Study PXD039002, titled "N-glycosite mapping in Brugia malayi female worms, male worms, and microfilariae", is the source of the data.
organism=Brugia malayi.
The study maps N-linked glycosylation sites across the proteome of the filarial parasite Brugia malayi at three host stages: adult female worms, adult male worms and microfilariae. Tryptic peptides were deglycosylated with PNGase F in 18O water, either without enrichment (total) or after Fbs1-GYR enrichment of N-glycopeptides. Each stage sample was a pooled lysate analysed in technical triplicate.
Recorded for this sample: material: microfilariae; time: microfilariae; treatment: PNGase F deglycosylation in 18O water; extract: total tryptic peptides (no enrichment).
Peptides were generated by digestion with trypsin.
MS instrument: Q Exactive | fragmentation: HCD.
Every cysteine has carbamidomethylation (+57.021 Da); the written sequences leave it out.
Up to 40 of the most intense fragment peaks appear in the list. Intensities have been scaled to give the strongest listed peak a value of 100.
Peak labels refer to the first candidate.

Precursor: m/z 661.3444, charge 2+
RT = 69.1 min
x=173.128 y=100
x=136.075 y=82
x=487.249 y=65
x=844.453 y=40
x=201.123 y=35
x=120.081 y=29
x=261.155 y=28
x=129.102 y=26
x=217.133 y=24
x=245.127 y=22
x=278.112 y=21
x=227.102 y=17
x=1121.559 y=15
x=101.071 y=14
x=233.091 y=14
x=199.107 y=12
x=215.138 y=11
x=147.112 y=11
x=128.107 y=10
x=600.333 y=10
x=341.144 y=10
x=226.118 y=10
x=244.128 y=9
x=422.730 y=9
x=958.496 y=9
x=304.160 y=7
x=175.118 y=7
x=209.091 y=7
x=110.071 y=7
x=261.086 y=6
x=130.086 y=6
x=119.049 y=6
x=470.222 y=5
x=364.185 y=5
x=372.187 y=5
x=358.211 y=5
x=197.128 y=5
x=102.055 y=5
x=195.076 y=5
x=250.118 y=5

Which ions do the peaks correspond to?
a_2 at 173.128; imm Y at 136.075; y_4 at 487.249; y_7 at 844.453; b_2 at 201.123; imm F at 120.081; y_2 at 261.155; y_1-H2O at 129.102; PF-CO internal at 217.133; PF internal at 245.127; YN internal at 278.112; PE internal at 227.102; y_9 at 1121.559; PE-CO internal at 199.107; y_1 at 147.112; y_5 at 600.333; PEN internal at 341.144; y_2-NH3 at 244.128; y_7²⁺ at 422.730; y_8 at 958.496; PE-H2O internal at 209.091; y_1-NH3 at 130.086; y_4-NH3 at 470.222; b_3 at 364.185; y_3-H2O at 372.187; PFL internal at 358.211; imm E at 102.055; YN-CO internal at 250.118

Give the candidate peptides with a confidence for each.
TVYNPFLPENK
Est. probability: 0.99
Not ruled out: none found

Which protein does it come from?
CD36 family protein (Bma-scav-3, A0A4E9F492), residues 315 to 325; number of other genes with the same peptide: 1.

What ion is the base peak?
The ion a_2 gives the peak at m/z 173.128; it corresponds to the first 2 residues (TV), charge 1+, minus CO.

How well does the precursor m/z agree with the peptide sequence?
Taking 661.3430 as the calculated m/z, the error equals +2.2 ppm.

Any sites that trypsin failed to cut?
There are none.